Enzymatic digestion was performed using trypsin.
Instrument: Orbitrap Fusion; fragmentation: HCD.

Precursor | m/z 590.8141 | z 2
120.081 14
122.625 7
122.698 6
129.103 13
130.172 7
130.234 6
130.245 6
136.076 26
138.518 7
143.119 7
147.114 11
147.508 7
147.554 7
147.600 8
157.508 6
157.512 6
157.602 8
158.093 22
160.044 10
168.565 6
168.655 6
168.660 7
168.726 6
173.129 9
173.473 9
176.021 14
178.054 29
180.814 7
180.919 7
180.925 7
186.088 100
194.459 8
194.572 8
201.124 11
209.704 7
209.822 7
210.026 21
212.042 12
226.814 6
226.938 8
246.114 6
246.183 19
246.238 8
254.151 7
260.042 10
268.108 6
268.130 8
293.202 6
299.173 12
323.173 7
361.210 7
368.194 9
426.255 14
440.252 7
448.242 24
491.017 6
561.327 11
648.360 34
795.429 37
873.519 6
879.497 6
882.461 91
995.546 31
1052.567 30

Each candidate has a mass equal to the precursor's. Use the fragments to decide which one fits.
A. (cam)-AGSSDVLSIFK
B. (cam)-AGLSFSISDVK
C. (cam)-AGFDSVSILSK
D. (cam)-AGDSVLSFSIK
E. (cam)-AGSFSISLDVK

Choice B, (cam)-AGLSFSISDVK. Matched b and y ions by option: 4 for A, 12 for B, 4 for C, 4 for D and 7 for E.

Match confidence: 85%
Peaks accounted for: 120.081 -> imm(F), 129.103 -> y1-H2O, 147.114 -> y1, 158.093 -> a2, 173.129 -> internal LS-CO, 186.088 -> b2, 201.124 -> internal LS, 246.183 -> y2, 299.173 -> b3, 361.210 -> y3, 368.194 -> b4-H2O, 448.242 -> y4, 561.327 -> y5, 648.360 -> y6, 795.429 -> y7, 882.461 -> y8, 995.546 -> y9, 1052.567 -> y10